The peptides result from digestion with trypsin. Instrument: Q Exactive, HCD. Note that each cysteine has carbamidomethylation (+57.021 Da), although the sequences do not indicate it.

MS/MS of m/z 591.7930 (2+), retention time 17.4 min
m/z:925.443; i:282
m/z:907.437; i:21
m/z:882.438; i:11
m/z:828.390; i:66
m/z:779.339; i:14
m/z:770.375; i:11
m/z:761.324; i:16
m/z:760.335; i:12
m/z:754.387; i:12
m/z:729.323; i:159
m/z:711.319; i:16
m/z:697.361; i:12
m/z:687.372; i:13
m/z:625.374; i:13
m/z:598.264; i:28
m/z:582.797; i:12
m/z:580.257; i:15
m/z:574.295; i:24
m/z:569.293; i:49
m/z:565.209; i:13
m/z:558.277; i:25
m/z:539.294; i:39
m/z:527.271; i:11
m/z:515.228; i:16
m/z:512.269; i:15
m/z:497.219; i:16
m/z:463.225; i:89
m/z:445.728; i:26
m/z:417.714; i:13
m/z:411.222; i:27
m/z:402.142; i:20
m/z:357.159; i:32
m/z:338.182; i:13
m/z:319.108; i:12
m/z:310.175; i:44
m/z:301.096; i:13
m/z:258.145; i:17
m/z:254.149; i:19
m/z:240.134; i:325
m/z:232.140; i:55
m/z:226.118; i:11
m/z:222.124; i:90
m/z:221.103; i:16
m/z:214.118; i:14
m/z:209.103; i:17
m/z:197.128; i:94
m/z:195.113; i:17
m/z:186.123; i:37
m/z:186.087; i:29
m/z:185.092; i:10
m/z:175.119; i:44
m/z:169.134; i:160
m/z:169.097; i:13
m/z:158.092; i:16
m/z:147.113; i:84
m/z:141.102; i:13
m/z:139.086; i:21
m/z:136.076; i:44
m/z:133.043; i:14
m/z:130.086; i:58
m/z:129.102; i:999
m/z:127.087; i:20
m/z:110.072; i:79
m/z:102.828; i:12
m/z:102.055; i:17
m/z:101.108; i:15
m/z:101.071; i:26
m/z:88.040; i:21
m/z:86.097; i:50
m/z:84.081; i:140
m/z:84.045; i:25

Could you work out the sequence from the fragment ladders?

Precursor m/z 591.7930, charge 2+, neutral mass 1181.571 Da.

y ions: C-terminus first, starting mass water plus a proton (19.018):
y1 147.113: +128.095 = K
y2 310.175: +163.062 = Y
y3 411.222: +101.047 = T
y4 512.269: +101.047 = T
y5 569.293: +57.024 = G
y6 729.323: +160.030 = C(+57.02)
y7 828.390: +99.067 = V
y8 925.443: +97.053 = P
Spacing between the final y ion and MH+: 257.14 = possibly A + W, or E + K, or R + T

That gives [gap 257.14]PVCGTTYK; these steps do not settle the rest.

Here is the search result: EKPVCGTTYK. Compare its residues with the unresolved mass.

- EK: calculated 257.138, observed 257.14
Its calculated mass is 1181.575 Da, and the precursor gives 1181.571.

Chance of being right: 99%
Fragment assignments: y1-H2O 129.102, b2-H2O 240.134, y8 925.443, y6 729.323, K-NH3 immonium 84.081, y8++ 463.225, y1 147.113, y7 828.390, y1-NH3 130.086, y5 569.293, Y immonium 136.076, y2 310.175, int(PVC) 357.159, y3 411.222, E-H2O immonium 84.045, y8-H2O 907.437, a1 102.055, b2 258.145, int(PVCGT) 515.228, y6-H2O 711.319, K immonium 101.108, y4 512.269, C(cam) immonium 133.043, int(CGT-H2O) 301.096, int(CGT) 319.108, y9++ 527.271